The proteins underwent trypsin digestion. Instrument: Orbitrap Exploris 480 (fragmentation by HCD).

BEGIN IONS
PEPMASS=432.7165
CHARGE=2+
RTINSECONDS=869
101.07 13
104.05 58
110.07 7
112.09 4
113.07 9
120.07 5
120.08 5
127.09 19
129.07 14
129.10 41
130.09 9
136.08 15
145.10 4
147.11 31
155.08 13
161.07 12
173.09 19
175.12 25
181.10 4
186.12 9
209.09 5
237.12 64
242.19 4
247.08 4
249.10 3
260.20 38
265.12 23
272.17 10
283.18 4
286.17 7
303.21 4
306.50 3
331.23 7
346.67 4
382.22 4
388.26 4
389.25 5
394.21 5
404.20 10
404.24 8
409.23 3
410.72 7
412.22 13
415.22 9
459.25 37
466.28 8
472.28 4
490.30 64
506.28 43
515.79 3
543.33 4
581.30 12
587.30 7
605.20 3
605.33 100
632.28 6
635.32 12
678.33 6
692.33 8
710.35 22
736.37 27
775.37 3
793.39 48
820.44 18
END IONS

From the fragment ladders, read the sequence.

Precursor neutral mass is 863.418 Da (m/z 432.7165, charge state 2+).

y series (read from the C-terminus; start 19.018, water plus a proton):
y1 120.07: +101.05 = T
y3 389.25: +269.18 = a gap that may be L/I + R (this step gives no order)
y4 490.30: +101.05 = T
y5 605.33: +115.03 = D
y6 736.37: +131.04 = M
y7 793.39: +57.02 = G
From the last y ion to the intact peptide (MH+): 71.04 = A

From the N-terminus, the b series, with one proton (1.007) as its origin:
b? 129.07: +128.06 = a gap that may be Q, or A + G (this step gives no order)
b? 632.28: +503.21 = residues left unassigned
Whole peptide (MH+, less water) minus the last b ion: 214.14 = a gap that may be L/I + T (this step gives no order)

Between the cleavages of b 632.28 and y 389.25, by the precursor mass: 156.10 = R
Between the cleavages of b 632.28 and y 120.07, by the precursor mass: 113.08 = L/I

We match the spectrum to AGMDTRLT, calculated mass 863.417 Da. Telling L from I takes more than these masses.

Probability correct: 99%
Assignments: 101.07: a2; 104.05: immonium M; 112.09: immonium R-17; 120.07: y1; 129.07: b2; 389.25: y3; 472.28: y4-18; 490.30: y4; 605.33: y5; 632.28: b6; 736.37: y6; 775.37: y7-18; 793.39: y7